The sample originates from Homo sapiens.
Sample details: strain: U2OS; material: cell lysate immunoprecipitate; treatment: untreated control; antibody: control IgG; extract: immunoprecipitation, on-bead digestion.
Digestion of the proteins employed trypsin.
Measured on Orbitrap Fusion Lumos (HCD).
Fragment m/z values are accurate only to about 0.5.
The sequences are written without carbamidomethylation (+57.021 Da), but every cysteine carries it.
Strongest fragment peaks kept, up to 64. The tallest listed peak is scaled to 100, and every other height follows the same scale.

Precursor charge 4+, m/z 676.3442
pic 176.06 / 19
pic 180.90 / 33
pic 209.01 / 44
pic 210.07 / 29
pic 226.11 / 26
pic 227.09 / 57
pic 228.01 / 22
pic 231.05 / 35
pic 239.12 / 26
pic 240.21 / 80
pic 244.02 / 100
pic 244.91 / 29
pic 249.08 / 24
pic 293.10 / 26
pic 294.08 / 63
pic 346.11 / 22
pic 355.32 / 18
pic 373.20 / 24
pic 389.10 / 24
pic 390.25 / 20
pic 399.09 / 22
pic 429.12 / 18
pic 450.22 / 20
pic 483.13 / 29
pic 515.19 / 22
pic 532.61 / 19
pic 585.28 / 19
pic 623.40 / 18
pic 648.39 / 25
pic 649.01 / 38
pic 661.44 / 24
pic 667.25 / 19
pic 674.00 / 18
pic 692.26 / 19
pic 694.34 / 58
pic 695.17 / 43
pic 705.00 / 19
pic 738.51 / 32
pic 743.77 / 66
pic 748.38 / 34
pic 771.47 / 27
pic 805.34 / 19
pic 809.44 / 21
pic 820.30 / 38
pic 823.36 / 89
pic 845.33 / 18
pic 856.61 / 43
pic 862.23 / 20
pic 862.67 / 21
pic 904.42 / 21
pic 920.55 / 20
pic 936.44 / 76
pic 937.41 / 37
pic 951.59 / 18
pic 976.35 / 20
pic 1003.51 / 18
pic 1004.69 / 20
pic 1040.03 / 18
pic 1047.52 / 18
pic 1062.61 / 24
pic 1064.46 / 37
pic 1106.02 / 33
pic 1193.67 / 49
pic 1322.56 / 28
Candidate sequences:
  DQFTDQQKLIYEEKLEASELFK, 99%
Modified residues: none
Formula: C122H188N28O41
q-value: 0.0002
Organism: Homo sapiens
Residues the ladder does not order: D1-Q2, D5-Q7, S18-L20, F21-K22
Fragment matches:
226.11 b2-H2O
244.02 b2
294.08 y2
389.10 y3-H2O
623.40 y5
694.34 y6
743.77 y12++
771.47 y19+++
805.34 y7-H2O
820.30 b13++
823.36 y7
845.33 b7-H2O
856.61 y14++
920.55 y15++
936.44 y8
937.41 y8 isotope
1047.52 y9-NH3
1064.46 y9
1106.02 y18++
1193.67 y10
1322.56 y11